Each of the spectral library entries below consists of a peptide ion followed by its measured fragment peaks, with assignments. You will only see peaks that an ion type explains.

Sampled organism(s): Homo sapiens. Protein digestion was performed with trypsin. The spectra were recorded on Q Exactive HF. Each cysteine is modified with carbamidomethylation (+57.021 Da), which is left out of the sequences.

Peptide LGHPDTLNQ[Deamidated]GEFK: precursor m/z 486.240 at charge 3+
110.072	87	imm(H)
120.081	51	imm(F)
129.102	52	y(1)-H2O
130.086	25	y(1)-NH3
147.113	47	y(1)
167.093	17	internal-GH-CO
195.088	42	internal-GH
213.087	16	internal-PD
216.098	13	internal-NQ[Deamidated]-CO
244.092	22	internal-NQ[Deamidated]
276.170	14	y(2)-H2O
294.181	98	y(2)
296.124	15	internal-PDT-H2O
308.172	100	b(3)
314.134	17	internal-PDT
405.213	18	y(3)-H2O
407.168	11	internal-GHPD
430.157	15	internal-NQ[Deamidated]GE
480.246	64	y(4)
520.251	29	b(5)
591.277	18	y(5)-H2O
593.305	25	a(6)
603.288	64	b(6)-H2O
609.288	40	y(5)
621.299	76	b(6)
706.303	46	y(6)-NH3
706.386	12	a(7)
723.330	71	y(6)
734.381	14	b(7)
Assignment confidence: high

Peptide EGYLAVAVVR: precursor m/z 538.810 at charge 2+
136.076	93	imm(Y)
143.118	5	internal-AV-CO
158.093	4	y(1)-NH3
169.061	8	b(2)-H2O
171.113	6	internal-AV
175.119	24	y(1)
185.129	4	internal-LA
187.072	15	b(2)
242.150	6	internal-AVA
249.160	8	internal-YL-CO
257.161	8	y(2)-NH3
270.182	4	internal-VAV
274.187	6	y(2)
277.155	3	internal-YL
332.125	10	b(3)-H2O
341.219	5	internal-AVAV
350.135	14	b(3)
356.230	3	y(3)-NH3
373.256	10	y(3)
444.294	44	y(4)
445.209	14	b(4)-H2O
516.248	4	b(5)-H2O
543.362	64	y(5)
614.399	100	y(6)
727.483	42	y(7)
890.548	5	y(8)
947.570	4	y(9)
Assignment confidence: high

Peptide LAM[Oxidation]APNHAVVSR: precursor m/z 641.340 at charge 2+
110.072	15	imm(H)
157.134	12	a(2)
175.119	14	y(1)
185.129	18	b(2)
191.085	4	internal-AM[Oxidation]-CO
212.103	4	internal-PN
219.080	13	internal-AM[Oxidation]
262.151	8	y(2)
268.166	13	b(3)-CH4SO
290.118	5	internal-AM[Oxidation]A
332.164	22	b(3)
334.696	4	y(6)^2+
361.220	9	y(3)
440.244	28	y(8)^2+
460.288	13	y(4)
475.762	13	y(9)^2+
517.283	4	y(10)-CH4SO^2+
531.324	19	y(5)
549.279	9	y(10)^2+
552.799	9	y(11)-CH4SO^2+
584.798	4	y(11)^2+
585.300	4	y(11)^2+ isotope
609.342	14	prec-CH4SO^2+
668.383	12	y(6)
782.427	4	y(7)
862.455	4	y(8)-NH3
879.480	100	y(8)
950.516	30	y(9)
1033.556	11	y(10)-CH4SO
Assignment confidence: high